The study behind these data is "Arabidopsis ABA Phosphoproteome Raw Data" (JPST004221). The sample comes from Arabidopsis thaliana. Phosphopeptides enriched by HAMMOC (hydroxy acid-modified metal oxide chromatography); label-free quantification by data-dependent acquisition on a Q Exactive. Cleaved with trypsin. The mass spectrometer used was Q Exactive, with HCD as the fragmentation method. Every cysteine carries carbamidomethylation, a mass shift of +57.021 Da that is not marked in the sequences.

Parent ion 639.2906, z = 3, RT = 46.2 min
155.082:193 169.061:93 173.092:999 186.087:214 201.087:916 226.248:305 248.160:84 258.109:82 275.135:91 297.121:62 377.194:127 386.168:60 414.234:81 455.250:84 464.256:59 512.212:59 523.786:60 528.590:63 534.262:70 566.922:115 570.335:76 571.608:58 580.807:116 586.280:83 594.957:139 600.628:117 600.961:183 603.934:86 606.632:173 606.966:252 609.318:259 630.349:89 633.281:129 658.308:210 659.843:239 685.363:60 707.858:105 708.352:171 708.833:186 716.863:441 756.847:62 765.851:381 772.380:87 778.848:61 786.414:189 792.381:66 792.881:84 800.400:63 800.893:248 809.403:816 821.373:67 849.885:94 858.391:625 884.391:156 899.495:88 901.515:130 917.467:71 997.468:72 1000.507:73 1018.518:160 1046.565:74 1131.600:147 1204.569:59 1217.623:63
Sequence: AEGQNTGNFLTDRPS(ph)TK [70%]; or AEGQNTGNFLTDRPST(ph)K [15%]; or AEGQNTGNFITDRPS(ph)TK [15%]
Neutral mass: 1914.850 Da
Explained peaks under the best match: a2 at 173.092, b2 at 201.087, y15-H3PO4 2+ at 809.403, y15 2+ at 858.391, y13-H3PO4 2+ at 716.863, y13 2+ at 765.851, y11-H3PO4 2+ at 609.318, precursor-H3PO4 3+ isotope at 606.966, y12-H3PO4 2+ at 659.843, int GQ at 186.087, y11 2+ at 658.308, y7-H3PO4 at 786.414, y12 2+ at 708.833, precursor-H3PO4 3+ at 606.632, y7 at 884.391, precursor-H2O 3+ at 633.281, y10-H3PO4 2+ at 580.807, y15-NH3 2+ at 849.885, y8-H3PO4 at 899.495, y2 at 248.160, b3 at 258.109, y4-H3PO4 at 414.234, y5-H3PO4 at 570.335, y9-H3PO4 at 1046.565, y8 at 997.468, y14-NH3 2+ at 821.373, y11-H3PO4 at 1217.623, y13-H2O 2+ at 756.847, y6-H3PO4 at 685.363, y9-H3PO4 2+ at 523.786, b4 at 386.168, y4 at 512.212